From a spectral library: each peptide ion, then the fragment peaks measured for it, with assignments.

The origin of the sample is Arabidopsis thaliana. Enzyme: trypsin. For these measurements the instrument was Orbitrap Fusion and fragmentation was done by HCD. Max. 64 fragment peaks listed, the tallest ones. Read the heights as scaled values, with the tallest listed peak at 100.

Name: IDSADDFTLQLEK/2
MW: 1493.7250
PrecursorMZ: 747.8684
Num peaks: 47
102.05 18 E immonium
109.66 3
120.08 8 F immonium
129.59 3
129.88 4
130.09 6 y1-NH3
136.07 11
145.06 11
147.11 18 y1
181.63 25
184.33 4
187.07 14
197.03 11
201.12 100 a2
217.08 9
217.12 20
218.15 20
229.12 87 b2
274.10 29 int. DSA
316.15 10 b3
317.07 8
331.23 24
357.14 6
361.72 5
373.21 10
385.13 9
501.34 17
502.22 6 b5
563.05 10
581.06 11
615.26 6
630.39 10 y5
645.29 7
720.40 12
731.43 26 y6
732.43 28
739.37 7
846.46 27
847.46 39
993.53 23 y8
994.53 64
1123.57 9
1180.60 24
1266.62 19 y11
1267.63 86
1378.66 10
1396.65 15
Probability correct: 98%

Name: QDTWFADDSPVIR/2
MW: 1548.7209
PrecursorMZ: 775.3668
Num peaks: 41
95.33 5
101.07 12 a1
120.08 15 F immonium
129.10 6
136.08 14
151.93 6
159.09 25 W immonium
175.12 23 y1
181.64 35
226.08 13 b2-H2O
227.07 11 b2-NH3
244.09 30 b2
247.85 11
259.27 9
271.57 9
288.13 16 int. TW
327.13 23 b3-H2O
332.90 8
345.14 21 b3
385.09 9
449.88 9
462.34 10
484.33 13 y4
486.20 17
513.21 17 b4-H2O
514.20 17 b4-NH3
515.20 12
571.36 43 y5
686.39 23 y6
687.38 23
755.41 11
766.86 32 parent-NH3^2
801.41 31 y7
831.43 11
872.45 66 y8
1019.51 45 y9
1020.52 100
1091.55 14
1205.56 14
1206.60 32
1307.66 27
Probability correct: 99%

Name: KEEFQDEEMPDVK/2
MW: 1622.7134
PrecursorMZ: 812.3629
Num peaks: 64
104.05 5 M immonium
120.08 8 F immonium
129.10 79 y1-H2O
130.09 25 y1-NH3
147.11 48 y1
181.63 11
195.11 8
213.09 37 int. PD
213.12 8
222.12 5
228.17 9 y2-H2O
240.13 26 b2-H2O
246.18 100 y2
258.14 10 b2
259.09 8 int. EE
284.16 7
312.16 19 int. PDV
344.13 6 int. MPD
351.16 6 y6-NH3^2
361.21 10 y3
369.18 10 b3-H2O
374.12 9 int. DEE
387.18 13 b3
440.25 7 y4-H2O
458.26 93 y4
485.16 5
502.18 6
503.18 6
506.26 5 a4
534.26 7 b4
589.30 21 y5
632.23 5
633.22 5
645.29 7 b5-NH3
649.24 5
662.31 8 b5
718.34 8 y6
777.34 12 b6
778.33 11
803.86 5 parent-NH3^2
804.35 12
847.38 7 y7
848.39 10
906.38 8 b7
907.37 10
962.41 13 y8
963.42 21
1018.40 7 b8-NH3
1035.42 18 b8
1036.42 30
1073.44 9 y9-NH3
1074.44 10 y9-NH3 13C
1090.47 10 y9
1091.47 21
1149.45 10 b9-NH3
1166.46 19 b9
1167.46 40
1237.53 5 y10
1238.53 19
1367.58 23
1378.54 10 b11
1379.54 41
1478.61 10 y12-NH3
1496.61 17
Probability correct: 99%